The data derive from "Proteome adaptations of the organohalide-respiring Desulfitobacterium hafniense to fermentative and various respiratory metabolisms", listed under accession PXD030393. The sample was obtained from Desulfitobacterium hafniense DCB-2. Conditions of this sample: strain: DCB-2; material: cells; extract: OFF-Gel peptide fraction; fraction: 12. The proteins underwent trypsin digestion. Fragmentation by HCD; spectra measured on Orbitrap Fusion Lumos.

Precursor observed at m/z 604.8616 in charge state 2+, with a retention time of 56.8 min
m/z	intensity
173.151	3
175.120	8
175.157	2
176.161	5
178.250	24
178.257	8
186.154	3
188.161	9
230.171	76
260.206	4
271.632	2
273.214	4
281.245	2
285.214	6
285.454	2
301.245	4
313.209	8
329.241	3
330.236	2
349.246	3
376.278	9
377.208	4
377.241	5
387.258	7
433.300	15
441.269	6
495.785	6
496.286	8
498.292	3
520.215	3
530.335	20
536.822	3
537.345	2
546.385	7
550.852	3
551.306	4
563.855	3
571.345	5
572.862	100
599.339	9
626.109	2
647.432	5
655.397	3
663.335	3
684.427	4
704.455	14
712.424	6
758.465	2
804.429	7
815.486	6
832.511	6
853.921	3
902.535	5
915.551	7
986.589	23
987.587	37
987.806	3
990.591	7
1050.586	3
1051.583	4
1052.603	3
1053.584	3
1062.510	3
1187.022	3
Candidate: [TMT6plex]-M[Oxidation]QGTIGK[TMT6plex]
ID confidence: 90%
Modified residues: a TMT 6/10/11-plex tag on the N-terminus, oxidation on M1 and a TMT 6/10/11-plex tag on K7
Formula: C46[13C]8H95N11[15N]2O15S
Bond coverage: 6 of 6
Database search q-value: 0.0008
Source protein: Rhodanese domain protein (Dhaf_1513, B8FP40)
Species: Desulfitobacterium hafniense
Order taken from the database: none
Identified fragments: 376.278 = y1, 433.300 = y2, 546.385 = y3, 647.432 = y4, 704.455 = y5, 832.511 = y6, 377.208 = b1, 663.335 = b4, 815.486 = y6-NH3, 441.269 = b2-CH4SO, 498.292 = b3-CH4SO, 599.339 = b4-CH4SO, 712.424 = b5-CH4SO, 572.862 = parent-CH4SO++, 230.171 = tag ion